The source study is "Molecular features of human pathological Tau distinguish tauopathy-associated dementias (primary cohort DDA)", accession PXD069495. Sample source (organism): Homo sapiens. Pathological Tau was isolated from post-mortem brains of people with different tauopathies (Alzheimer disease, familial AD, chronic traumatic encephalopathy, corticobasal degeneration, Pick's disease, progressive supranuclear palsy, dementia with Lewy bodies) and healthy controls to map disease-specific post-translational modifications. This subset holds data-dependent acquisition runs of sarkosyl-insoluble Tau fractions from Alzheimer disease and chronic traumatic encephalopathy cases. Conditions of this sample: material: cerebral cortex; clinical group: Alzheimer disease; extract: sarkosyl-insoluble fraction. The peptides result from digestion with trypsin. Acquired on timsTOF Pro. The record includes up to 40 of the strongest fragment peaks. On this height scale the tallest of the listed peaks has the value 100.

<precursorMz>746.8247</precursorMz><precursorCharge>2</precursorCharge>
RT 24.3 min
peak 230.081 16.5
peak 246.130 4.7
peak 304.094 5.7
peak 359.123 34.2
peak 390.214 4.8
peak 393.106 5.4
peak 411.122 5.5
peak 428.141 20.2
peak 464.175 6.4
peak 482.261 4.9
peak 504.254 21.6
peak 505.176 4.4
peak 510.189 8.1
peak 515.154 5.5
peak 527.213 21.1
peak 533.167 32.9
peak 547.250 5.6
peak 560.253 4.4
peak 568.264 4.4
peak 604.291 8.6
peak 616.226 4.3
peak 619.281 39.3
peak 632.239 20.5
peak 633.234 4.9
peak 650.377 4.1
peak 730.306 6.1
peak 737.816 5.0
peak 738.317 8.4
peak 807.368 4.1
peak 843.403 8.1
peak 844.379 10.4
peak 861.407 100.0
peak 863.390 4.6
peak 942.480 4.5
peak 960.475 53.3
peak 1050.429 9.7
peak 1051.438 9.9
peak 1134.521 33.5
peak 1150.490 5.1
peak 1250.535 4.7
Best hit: NDEC[Propionamide]VLEDNSQR
Match probability: 99%
Theoretical neutral mass: 1491.6260 Da
Precursor mass error: +5.9 ppm
Share of listed intensity explained: 72%
Protein's organism: Homo sapiens
Observed mass: 1491.635 Da
Residues the ladder does not order: N1-D2, L6-E7, S10-R12
Matched peaks: b2 (230.081) | b3 (359.123) | y3 (390.214) | y4 (504.254) | a4 (505.176) | b4-H2O (515.154) | b4 (533.167) | y5 (619.281) | b5 (632.239) | y6-H2O (730.306) | precursor-H2O++ (737.816) | precursor-NH3++ (738.317) | y7-H2O (843.403) | y7-NH3 (844.379) | y7 (861.407) | y8-H2O (942.480) | y8 (960.475) | y9 (1134.521)